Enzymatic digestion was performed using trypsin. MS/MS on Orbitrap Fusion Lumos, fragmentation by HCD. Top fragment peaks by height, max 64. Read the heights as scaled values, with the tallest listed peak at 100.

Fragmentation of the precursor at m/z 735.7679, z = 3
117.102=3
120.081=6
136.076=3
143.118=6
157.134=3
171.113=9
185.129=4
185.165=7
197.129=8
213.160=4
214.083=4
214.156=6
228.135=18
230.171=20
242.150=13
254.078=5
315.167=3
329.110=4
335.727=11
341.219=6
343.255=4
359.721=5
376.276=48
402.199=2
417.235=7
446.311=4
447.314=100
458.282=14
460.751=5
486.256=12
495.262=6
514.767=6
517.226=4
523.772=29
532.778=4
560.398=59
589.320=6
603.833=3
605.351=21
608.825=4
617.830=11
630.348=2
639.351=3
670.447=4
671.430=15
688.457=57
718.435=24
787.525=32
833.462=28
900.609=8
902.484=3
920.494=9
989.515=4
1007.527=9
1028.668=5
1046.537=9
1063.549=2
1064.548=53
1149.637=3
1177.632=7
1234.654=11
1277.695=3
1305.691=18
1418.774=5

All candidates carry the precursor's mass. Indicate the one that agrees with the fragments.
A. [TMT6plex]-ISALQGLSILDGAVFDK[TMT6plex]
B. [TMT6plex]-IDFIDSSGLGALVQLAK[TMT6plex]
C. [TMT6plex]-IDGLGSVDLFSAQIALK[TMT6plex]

B. Matching the b and y ions to the spectrum gives 3 for A, 19 for B and 4 for C.

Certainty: very high, 99%
Peaks accounted for: y1+ at 376.276, y2+ at 447.314, y3+ at 560.398, y4+ at 688.457, y5+ at 787.525, y6+ at 900.609, y8+ at 1028.668, b1+ at 343.255, b2+ at 458.282, b3+ at 605.351, b4+ at 718.435, b5+ at 833.462, b6+ at 920.494, b7+ at 1007.527, b8+ at 1064.548, b9+ at 1177.632, b10+ at 1234.654, b11+ at 1305.691, b12+ at 1418.774, y4-H2O+ at 670.447, y4-NH3+ at 671.430, b6-H2O+ at 902.484, b7-H2O+ at 989.515, b8-H2O+ at 1046.537, a9+ at 1149.637, a11+ at 1277.695, internal-GL-CO at 143.118, internal-AL-CO at 157.134, internal-GL at 171.113, internal-AL at 185.129, internal-LV-CO at 185.165, internal-LV at 213.160, internal-QL-CO at 214.156, internal-VQ at 228.135, internal-QL at 242.150, internal-SGLG at 315.167, internal-LVQ at 341.219, Imm-F at 120.081, cleaved tag at 230.171